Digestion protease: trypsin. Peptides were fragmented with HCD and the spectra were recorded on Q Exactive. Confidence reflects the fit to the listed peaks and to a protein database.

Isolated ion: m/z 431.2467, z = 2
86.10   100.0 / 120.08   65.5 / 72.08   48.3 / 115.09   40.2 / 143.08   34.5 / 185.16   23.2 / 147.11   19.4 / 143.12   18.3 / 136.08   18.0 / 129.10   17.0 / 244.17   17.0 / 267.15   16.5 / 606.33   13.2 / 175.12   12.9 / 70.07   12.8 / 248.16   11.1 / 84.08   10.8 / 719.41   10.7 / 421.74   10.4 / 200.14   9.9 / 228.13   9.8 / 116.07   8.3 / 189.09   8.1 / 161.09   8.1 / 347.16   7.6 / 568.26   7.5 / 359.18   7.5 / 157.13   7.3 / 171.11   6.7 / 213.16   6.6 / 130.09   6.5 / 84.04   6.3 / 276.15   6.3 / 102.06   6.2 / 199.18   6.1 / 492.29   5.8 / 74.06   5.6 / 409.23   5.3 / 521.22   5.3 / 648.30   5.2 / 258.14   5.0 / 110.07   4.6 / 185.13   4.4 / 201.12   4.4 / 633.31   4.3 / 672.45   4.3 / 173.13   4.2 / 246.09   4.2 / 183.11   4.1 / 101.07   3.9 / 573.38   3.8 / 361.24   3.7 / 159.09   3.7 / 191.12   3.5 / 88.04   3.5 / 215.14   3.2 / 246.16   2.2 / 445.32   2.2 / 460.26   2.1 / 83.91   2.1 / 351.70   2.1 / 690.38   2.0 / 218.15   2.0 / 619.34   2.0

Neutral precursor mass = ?
First m/z − 1.00728, then × 2: 860.479 Da.

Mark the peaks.
147.11 [y1], 248.16 [y2], 361.24 [y3], 492.29 [y4], 606.33 [y5], 719.41 [y6], 143.08 [b2], 129.10 [y1-H2O], 130.09 [y1-NH3], 351.70 [y6-NH3 2+], 115.09 [a2], 359.18 [int. LNM], 74.06 [imm(T)], 84.08 [imm(K-NH3)], 86.10 [imm(L/I)]

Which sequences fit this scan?
AALNMITK
Match confidence: firm, 99%
Lower-ranked matches: none

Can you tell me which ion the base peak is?
m/z 86.10, ion imm(L/I), the immonium ion of leucine or isoleucine.

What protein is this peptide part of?
C-factor (PSYICH_LOCUS8435, A0A9P0CYM2), residues 174 to 181.

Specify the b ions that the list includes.
b2.

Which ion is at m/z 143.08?
What appears at m/z 143.08 is b2, namely the first 2 residues (AA), charge 1+.